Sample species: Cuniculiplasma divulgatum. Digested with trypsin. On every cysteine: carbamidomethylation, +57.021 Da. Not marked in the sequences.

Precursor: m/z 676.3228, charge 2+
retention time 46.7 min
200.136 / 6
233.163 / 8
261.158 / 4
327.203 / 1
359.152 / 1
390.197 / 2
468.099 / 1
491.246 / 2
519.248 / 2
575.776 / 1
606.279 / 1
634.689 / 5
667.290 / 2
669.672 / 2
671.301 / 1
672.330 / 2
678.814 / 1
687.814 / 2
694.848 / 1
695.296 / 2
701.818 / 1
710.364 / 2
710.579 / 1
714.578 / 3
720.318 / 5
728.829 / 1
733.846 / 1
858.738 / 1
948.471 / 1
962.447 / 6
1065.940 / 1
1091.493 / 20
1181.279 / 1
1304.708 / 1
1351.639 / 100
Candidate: FLEEINDSGEAK (99%)
Error: +0.5 ppm | Protein: Isoleucine--tRNA ligase (ileS, A0A1N5V1Q6) | Residues: 876-887 | Neutral mass: 1350.631 Da | Order taken from the database: F1-L2, S8-K12
Fragment ions: 1351.639 [precursor] | 1091.493 [y10] | 233.163 [a2] | 962.447 [y9] | 720.318 [y7] | 261.158 [b2] | 491.246 [y5] | 519.248 [b4] | 390.197 [b3] | 606.279 [y6]